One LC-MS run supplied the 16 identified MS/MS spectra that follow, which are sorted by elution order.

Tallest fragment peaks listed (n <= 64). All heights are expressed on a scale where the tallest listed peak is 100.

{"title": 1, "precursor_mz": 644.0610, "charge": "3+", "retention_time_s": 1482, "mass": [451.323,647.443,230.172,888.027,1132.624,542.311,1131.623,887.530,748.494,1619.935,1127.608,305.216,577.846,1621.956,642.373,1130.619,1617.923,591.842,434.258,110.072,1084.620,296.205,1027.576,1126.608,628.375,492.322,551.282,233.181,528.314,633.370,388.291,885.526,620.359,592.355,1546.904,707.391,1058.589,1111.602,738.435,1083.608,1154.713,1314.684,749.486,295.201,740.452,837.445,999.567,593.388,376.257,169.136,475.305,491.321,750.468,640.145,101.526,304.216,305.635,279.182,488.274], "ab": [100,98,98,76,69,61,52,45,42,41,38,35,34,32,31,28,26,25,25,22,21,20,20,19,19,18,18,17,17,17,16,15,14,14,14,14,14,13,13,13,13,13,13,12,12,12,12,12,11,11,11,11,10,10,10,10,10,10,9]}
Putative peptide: [TMTpro]-EK[TMTpro]GC[Carbamidomethyl]VTPVK[TMTpro]
P(correct): 99%
PTMs: a TMTpro tag on the N-terminus, a TMTpro tag on K2, carbamidomethylation on C4 and a TMTpro tag on K9
Share of listed intensity explained: 30%
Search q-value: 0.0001
Precursor neutral mass: 1929.161 Da
Peaks accounted for: 305.216: intact tag, 434.258: b1, 451.323: y1, 542.311: b4(2+), 591.842: b5(2+), 633.370: b6-H2O(2+), 642.373: b6(2+), 647.443: y3, 740.452: y8-NH3(2+), 748.494: y4, 1083.608: b4

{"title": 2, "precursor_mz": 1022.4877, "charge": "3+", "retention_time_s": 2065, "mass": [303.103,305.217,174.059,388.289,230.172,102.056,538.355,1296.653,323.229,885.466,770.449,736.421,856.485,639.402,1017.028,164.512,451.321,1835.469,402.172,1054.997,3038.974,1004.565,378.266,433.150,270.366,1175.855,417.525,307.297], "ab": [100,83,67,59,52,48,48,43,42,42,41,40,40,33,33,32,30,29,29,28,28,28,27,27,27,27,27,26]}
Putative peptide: [Acetyl]-MEVSC[Carbamidomethyl]GQAESSEK[TMTpro]PNAEDMTSK[TMTpro]
P(correct): 90%
PTMs: acetylation on the N-terminus, carbamidomethylation on C5, a TMTpro tag on K13 and a TMTpro tag on K22
Share of listed intensity explained: 55%
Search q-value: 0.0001
Precursor neutral mass: 3064.441 Da
Peaks accounted for: 102.056: imm. E, 174.059: b1, 303.103: b2, 305.217: intact tag, 402.172: b3, 433.150: int SC[Carbamidomethyl]GQ, 451.321: y1, 538.355: y2, 639.402: y3, 736.421: int SSEK[TMTpro], 770.449: y4, 885.466: y5, 1296.653: y9

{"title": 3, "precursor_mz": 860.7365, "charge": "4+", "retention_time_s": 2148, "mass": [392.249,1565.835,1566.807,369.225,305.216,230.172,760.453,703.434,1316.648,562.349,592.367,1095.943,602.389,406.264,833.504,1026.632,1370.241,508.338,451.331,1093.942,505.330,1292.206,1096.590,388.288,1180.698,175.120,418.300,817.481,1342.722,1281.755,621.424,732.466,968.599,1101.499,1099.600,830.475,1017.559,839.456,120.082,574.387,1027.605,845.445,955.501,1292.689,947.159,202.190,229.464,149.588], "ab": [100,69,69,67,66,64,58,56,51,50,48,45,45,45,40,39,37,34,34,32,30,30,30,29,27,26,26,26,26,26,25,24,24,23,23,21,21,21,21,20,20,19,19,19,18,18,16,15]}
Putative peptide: [TMTpro]-SPLTPEK[TMTpro]EAGYTEFTGPPQK[TMTpro]PPR
P(correct): 90%
PTMs: a TMTpro tag on the N-terminus, a TMTpro tag on K7 and a TMTpro tag on K20
Share of listed intensity explained: 36%
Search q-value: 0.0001
Precursor neutral mass: 3438.917 Da
Peaks accounted for: 120.082: imm. F, 175.120: y1, 305.216: intact tag, 369.225: y3, 392.249: b1, 562.349: y7(2+), 574.387: a3, 602.389: b3, 703.434: b4, 760.453: int TPEK[TMTpro], 1026.632: y6, 1180.698: y8, 1281.755: y9

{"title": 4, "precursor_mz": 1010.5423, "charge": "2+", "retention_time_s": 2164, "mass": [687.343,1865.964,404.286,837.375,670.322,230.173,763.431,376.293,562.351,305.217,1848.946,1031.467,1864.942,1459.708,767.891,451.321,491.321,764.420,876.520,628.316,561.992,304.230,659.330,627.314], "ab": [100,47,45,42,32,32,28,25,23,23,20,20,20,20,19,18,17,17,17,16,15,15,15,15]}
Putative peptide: [TMTpro]-VSASNILGTGEPSGPSSR
P(correct): 90%
PTMs: a TMTpro tag on the N-terminus
Share of listed intensity explained: 52%
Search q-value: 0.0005
Precursor neutral mass: 2019.070 Da
Peaks accounted for: 305.217: intact tag, 376.293: a1, 404.286: b1, 491.321: b2, 562.351: b3, 670.322: y7-NH3, 687.343: y7, 763.431: b5, 876.520: b6, 1031.467: y11

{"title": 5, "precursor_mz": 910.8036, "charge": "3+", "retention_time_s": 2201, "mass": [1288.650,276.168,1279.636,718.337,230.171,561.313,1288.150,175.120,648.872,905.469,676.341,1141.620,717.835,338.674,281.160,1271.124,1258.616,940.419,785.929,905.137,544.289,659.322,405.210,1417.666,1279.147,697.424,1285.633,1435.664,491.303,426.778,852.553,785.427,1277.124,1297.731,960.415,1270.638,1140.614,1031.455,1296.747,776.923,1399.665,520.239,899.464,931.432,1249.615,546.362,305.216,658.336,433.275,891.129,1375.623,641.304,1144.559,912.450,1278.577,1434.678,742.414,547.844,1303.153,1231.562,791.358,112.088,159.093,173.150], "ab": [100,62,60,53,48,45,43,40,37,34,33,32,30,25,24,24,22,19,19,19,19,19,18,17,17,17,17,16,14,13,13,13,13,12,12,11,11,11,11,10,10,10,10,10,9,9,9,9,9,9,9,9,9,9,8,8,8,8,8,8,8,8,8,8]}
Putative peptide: [TMTpro]-K[TMTpro]DELSDWSLAGEDDRETR
P(correct): 99%
PTMs: a TMTpro tag on the N-terminus and a TMTpro tag on K1
Share of listed intensity explained: 46%
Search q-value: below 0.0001
Precursor neutral mass: 2729.389 Da
Peaks accounted for: 112.088: imm. R-NH3, 159.093: imm. W, 175.120: y1, 276.168: y2, 281.160: y4(2+), 305.216: intact tag, 338.674: y5(2+), 405.210: y3, 426.778: b2(2+), 491.303: b3(2+), 544.289: y4-NH3, 547.844: b4(2+), 561.313: y4, 648.872: b6(2+), 658.336: y5-H2O, 659.322: y5-NH3, 676.341: y5, 717.835: y12(2+), 776.923: b8-NH3(2+), 785.427: b8(2+), 785.929: b8(2+) 13C, 791.358: y6, 852.553: b2, 905.137: precursor-NH3(3+), 905.469: precursor-NH3(3+) 13C, 960.415: y8-NH3, 1031.455: y9-NH3, 1231.562: y11-NH3, 1296.747: b6, 1434.678: y12

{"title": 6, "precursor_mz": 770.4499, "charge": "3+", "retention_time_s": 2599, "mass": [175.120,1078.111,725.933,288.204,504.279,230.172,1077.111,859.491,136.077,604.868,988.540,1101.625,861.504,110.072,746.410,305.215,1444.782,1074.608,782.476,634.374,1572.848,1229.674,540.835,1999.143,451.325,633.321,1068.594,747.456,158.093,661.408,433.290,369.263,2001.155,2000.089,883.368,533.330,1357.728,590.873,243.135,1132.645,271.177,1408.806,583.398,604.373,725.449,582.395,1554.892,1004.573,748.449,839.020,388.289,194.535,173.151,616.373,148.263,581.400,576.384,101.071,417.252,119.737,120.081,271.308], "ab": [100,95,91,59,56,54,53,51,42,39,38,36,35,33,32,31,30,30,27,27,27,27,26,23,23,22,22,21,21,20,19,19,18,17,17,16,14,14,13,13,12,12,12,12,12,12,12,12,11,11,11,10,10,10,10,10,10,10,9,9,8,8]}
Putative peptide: [TMTpro]-K[TMTpro]QSQQLELLESELR
P(correct): 99%
PTMs: a TMTpro tag on the N-terminus and a TMTpro tag on K1
Share of listed intensity explained: 53%
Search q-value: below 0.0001
Precursor neutral mass: 2308.328 Da
Peaks accounted for: 101.071: imm. Q, 158.093: y1-NH3, 175.120: y1, 243.135: int LE, 271.177: y2-NH3, 288.204: y2, 305.215: intact tag, 369.263: b1(2+), 417.252: y3, 433.290: b2(2+), 504.279: y4, 540.835: b4(2+), 604.868: b5(2+), 633.321: y5, 661.408: b6(2+), 725.933: b7(2+), 746.410: y6, 782.476: b8(2+), 839.020: b9(2+), 859.491: y7, 988.540: y8, 1101.625: y9, 1229.674: y10, 1357.728: y11, 1444.782: y12, 1572.848: y13

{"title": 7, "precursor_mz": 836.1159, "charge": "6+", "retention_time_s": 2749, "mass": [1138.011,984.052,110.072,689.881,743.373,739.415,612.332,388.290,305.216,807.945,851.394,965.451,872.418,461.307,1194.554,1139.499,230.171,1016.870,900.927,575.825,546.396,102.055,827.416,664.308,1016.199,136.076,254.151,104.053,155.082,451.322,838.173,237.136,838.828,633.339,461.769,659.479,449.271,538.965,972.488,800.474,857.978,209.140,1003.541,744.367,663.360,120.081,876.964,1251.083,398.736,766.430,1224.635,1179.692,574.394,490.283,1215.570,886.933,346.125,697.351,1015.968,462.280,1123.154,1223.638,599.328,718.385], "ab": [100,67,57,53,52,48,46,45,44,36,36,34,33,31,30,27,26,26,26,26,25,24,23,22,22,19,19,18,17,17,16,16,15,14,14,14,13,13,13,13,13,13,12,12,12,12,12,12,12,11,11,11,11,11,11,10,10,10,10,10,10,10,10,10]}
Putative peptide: [TMTpro]-GSYMEVEDNRSQVETEDLILK[TMTpro]PGVVHVIDIDRGEEK[TMTpro]
P(correct): 90%
PTMs: a TMTpro tag on the N-terminus, a TMTpro tag on K21 and a TMTpro tag on K36
Share of listed intensity explained: 47%
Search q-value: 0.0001
Precursor neutral mass: 5010.652 Da
Peaks accounted for: 102.055: imm. E, 104.053: imm. M, 110.072: imm. H, 136.076: imm. Y, 254.151: int PGV, 305.216: intact tag, 346.125: int TED, 449.271: b2, 451.322: y1, 461.769: y5(2+), 490.283: int PGVVH, 538.965: y11(3+), 575.825: y7(2+), 612.332: b3, 633.339: y8(2+), 659.479: int ILK[TMTpro], 689.881: y9(2+), 739.415: y10(2+), 743.373: b4, 766.430: y4, 800.474: y16(3+), 807.945: y11(2+), 838.173: y17(3+), 872.418: b5, 984.052: y15(2+)

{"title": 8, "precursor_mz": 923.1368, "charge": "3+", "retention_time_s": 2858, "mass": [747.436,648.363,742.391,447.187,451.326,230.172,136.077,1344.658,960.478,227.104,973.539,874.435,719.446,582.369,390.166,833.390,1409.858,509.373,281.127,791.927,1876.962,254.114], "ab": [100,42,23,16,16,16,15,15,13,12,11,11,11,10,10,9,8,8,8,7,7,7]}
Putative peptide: [TMTpro]-GTGQVPEYGMVPSSLSMC[Carbamidomethyl]MK[TMTpro]
P(correct): 90%
PTMs: a TMTpro tag on the N-terminus, carbamidomethylation on C18 and a TMTpro tag on K20
Share of listed intensity explained: 76%
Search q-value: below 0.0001
Precursor neutral mass: 2766.389 Da
Peaks accounted for: 136.077: imm. Y, 227.104: int PE, 390.166: int PEY, 451.326: y1, 582.369: y2, 648.363: b4, 719.446: a5, 742.391: y3, 747.436: b5, 960.478: y5, 973.539: b7, 1344.658: y9, 1876.962: b16-H2O

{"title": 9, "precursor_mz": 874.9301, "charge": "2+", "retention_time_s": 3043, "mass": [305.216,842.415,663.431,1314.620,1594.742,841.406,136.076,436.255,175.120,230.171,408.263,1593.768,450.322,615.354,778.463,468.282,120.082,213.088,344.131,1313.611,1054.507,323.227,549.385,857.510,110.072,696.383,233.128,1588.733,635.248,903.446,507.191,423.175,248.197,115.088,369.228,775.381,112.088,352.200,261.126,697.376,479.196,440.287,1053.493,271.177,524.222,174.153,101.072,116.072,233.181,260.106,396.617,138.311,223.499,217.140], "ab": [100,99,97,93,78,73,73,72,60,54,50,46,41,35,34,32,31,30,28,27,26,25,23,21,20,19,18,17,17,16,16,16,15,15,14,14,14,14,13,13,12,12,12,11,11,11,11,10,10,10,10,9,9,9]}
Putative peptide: [TMTpro]-MPYPDMYQMLR
P(correct): 90%
PTMs: a TMTpro tag on the N-terminus
Share of listed intensity explained: 35%
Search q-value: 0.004
Precursor neutral mass: 1747.846 Da
Peaks accounted for: 101.072: imm. Q, 112.088: imm. R-NH3, 136.076: imm. Y, 175.120: y1, 271.177: y2-NH3, 305.216: intact tag, 344.131: int PDM, 408.263: a1, 423.175: int MYQ, 436.255: b1, 507.191: int YPDM, 696.383: b3, 841.406: y6, 1053.493: y8, 1313.611: y10

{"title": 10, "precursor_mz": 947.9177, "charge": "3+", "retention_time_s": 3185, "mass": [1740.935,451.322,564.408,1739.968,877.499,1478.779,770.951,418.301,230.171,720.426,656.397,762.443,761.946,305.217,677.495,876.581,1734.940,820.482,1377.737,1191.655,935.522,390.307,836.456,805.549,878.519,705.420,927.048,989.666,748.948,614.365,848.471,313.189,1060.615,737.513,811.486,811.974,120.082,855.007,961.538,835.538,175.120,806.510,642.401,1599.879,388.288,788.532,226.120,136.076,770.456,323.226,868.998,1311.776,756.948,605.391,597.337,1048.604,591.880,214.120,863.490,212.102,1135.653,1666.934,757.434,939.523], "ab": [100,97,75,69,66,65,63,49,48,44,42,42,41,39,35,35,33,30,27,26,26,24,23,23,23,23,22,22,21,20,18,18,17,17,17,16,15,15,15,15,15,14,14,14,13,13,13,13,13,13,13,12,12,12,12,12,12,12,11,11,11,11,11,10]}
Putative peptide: [TMTpro]-K[TMTpro]TGLSSEQTVNVLAQILK[TMTpro]
P(correct): 99%
PTMs: a TMTpro tag on the N-terminus, a TMTpro tag on K1 and a TMTpro tag on K18
Share of listed intensity explained: 47%
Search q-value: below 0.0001
Precursor neutral mass: 2840.731 Da
Peaks accounted for: 214.120: int VN, 305.217: intact tag, 313.189: int VNV, 451.322: y1, 564.408: y2, 591.880: b6(2+), 656.397: b7(2+), 677.495: y3, 720.426: b8(2+), 737.513: b1, 761.946: b9-H2O(2+), 762.443: b9-NH3(2+), 770.951: b9(2+), 788.532: y4-NH3, 805.549: y4, 811.486: b10-H2O(2+), 811.974: b10-NH3(2+), 820.482: b10(2+), 868.998: b11-NH3(2+), 876.581: y5, 877.499: b11(2+), 927.048: b12(2+), 989.666: y6, 1311.776: b7
Further peaks fit a co-eluting peptide: [TMTpro]-ITGEMVLSFPAGITR, 2+, precursor 948.54. Ions: 175.120: y1, 614.365: y6, 836.456: b5, 848.471: y8, 935.522: b6, 1048.604: b7, 1060.615: y10, 1191.655: y11, 1478.779: y14

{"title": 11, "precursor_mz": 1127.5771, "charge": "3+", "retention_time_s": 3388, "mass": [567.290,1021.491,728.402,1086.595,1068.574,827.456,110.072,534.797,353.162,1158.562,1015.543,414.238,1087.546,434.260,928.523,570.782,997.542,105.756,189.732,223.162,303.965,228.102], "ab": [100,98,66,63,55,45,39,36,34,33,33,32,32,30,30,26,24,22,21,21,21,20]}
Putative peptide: [TMTpro]-EFFVTSAPWSVIDQQAIHPELNGATYR
P(correct): 90%
PTMs: a TMTpro tag on the N-terminus
Share of listed intensity explained: 58%
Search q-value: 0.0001
Precursor neutral mass: 3379.709 Da
Peaks accounted for: 110.072: imm. H, 434.260: b1, 567.290: y5, 570.782: y10-NH3(2+), 728.402: b3, 827.456: b4, 928.523: b5, 997.542: b6-H2O, 1015.543: b6, 1068.574: b7-H2O, 1086.595: b7

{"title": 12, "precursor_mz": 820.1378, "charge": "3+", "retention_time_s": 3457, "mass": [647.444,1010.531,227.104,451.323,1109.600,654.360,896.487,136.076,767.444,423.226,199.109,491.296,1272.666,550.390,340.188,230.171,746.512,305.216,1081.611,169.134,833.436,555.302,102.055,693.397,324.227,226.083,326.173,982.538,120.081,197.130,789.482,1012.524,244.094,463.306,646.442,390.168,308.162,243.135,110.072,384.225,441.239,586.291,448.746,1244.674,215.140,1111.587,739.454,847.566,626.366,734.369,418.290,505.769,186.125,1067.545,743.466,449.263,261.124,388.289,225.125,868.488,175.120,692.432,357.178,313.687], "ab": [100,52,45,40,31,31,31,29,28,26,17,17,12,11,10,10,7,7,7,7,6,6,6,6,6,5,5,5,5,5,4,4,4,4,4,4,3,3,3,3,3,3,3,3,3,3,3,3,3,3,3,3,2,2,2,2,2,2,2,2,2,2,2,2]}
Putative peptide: [TMTpro]-WYLENVYPELTVPVK[TMTpro]
P(correct): 99%
PTMs: a TMTpro tag on the N-terminus and a TMTpro tag on K15
Share of listed intensity explained: 82%
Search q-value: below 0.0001
Precursor neutral mass: 2457.392 Da
Peaks accounted for: 102.055: imm. E, 136.076: imm. Y, 169.134: int VP-CO, 197.130: int VP, 199.109: int PE-CO, 215.140: int LT, 225.125: int LE-H2O, 226.083: int EN-H2O, 227.104: int PE, 243.135: int LE, 244.094: int EN, 261.124: int YP, 305.216: intact tag, 324.227: y3(2+), 340.188: int PEL, 357.178: int LEN, 390.168: int YPE, 441.239: int PELT, 451.323: y1, 463.306: a1, 491.296: b1, 550.390: y2, 626.366: a2, 647.444: y3, 654.360: b2, 739.454: a3, 746.512: y4, 767.444: b3, 847.566: y5, 868.488: a4, 896.487: b4, 982.538: a5, 1010.531: b5, 1081.611: a6, 1109.600: b6, 1244.674: a7, 1272.666: b7

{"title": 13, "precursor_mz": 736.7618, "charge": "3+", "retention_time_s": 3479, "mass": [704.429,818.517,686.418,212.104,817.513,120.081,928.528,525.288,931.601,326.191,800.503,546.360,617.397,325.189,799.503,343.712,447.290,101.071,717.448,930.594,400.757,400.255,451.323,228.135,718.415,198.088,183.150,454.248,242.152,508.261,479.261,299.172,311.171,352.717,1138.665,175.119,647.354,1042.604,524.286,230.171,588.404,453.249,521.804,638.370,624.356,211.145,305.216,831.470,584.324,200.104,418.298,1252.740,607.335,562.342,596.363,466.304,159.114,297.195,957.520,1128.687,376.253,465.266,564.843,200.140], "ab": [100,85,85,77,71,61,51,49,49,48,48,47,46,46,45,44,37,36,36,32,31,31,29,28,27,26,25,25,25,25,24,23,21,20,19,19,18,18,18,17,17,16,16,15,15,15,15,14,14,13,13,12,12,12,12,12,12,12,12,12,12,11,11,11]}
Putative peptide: [TMTpro]-RDFFSLPLPLAPEFVR
P(correct): 90%
PTMs: a TMTpro tag on the N-terminus
Share of listed intensity explained: 13%
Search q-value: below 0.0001
Precursor neutral mass: 2207.264 Da
Peaks accounted for: 120.081: imm. F, 175.119: y1, 305.216: intact tag, 479.261: b5(2+), 584.324: b7(2+), 647.354: y5, 831.470: y7, 928.528: y8, 957.520: b5, 1138.665: y10

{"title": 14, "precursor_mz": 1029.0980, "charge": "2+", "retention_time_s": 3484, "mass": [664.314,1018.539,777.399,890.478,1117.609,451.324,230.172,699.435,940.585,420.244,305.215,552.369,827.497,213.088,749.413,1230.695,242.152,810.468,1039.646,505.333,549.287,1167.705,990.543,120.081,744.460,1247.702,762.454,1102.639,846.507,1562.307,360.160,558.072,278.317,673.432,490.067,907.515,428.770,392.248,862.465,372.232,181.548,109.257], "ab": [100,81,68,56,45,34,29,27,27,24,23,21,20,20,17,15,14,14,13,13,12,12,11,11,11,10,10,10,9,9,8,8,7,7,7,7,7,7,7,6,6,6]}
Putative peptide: [TMTpro]-DEDILQVLQFTK[TMTpro]
P(correct): 99%
PTMs: a TMTpro tag on the N-terminus and a TMTpro tag on K12
Share of listed intensity explained: 75%
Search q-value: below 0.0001
Precursor neutral mass: 2056.181 Da
Peaks accounted for: 120.081: imm. F, 242.152: int LQ, 305.215: intact tag, 392.248: a1, 420.244: b1, 451.324: y1, 549.287: b2, 552.369: y2, 664.314: b3, 699.435: y3, 777.399: b4, 810.468: y4-NH3, 827.497: y4, 890.478: b5, 940.585: y5, 990.543: a6, 1018.539: b6, 1039.646: y6, 1117.609: b7, 1167.705: y7, 1230.695: b8

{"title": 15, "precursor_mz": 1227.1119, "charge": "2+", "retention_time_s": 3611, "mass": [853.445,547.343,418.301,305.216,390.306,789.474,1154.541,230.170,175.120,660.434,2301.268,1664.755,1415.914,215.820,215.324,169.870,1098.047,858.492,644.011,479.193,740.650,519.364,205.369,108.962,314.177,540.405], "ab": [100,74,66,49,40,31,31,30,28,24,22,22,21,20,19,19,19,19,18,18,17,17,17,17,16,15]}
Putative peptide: [TMTpro]-IEIESFFEGEDFSETLTR
P(correct): 90%
PTMs: a TMTpro tag on the N-terminus
Share of listed intensity explained: 63%
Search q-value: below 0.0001
Precursor neutral mass: 2452.209 Da
Peaks accounted for: 175.120: y1, 305.216: intact tag, 390.306: a1, 418.301: b1, 547.343: b2, 660.434: b3, 789.474: b4, 853.445: y7, 858.492: b5-H2O, 1154.541: y10, 1664.755: y14

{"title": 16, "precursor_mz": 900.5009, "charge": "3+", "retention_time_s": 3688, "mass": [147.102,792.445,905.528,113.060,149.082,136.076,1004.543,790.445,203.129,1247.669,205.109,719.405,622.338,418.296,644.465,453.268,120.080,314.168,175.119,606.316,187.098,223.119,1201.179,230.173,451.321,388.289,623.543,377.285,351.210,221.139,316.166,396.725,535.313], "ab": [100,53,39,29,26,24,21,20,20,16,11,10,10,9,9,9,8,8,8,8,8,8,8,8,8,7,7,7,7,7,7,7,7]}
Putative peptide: [TMTpro]-ETSLGLLTGYLGSVVDAIVSSTGR
P(correct): 90%
PTMs: a TMTpro tag on the N-terminus
Share of listed intensity explained: 42%
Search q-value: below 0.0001
Precursor neutral mass: 2698.481 Da
Peaks accounted for: 136.076: imm. Y, 175.119: y1, 316.166: y3-NH3, 535.313: b2, 606.316: y6, 622.338: b3, 719.405: y7, 790.445: y8, 792.445: b5, 905.528: b6, 1004.543: y10, 1247.669: y13

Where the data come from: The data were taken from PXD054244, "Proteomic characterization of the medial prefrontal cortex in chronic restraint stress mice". Biological source: Mus musculus. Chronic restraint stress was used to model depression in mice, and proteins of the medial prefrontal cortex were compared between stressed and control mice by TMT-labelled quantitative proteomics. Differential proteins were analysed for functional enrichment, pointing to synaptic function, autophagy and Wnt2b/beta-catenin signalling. Experimental condition: material: medial prefrontal cortex. Proteolysis was carried out with trypsin. Recorded on Orbitrap Fusion Lumos.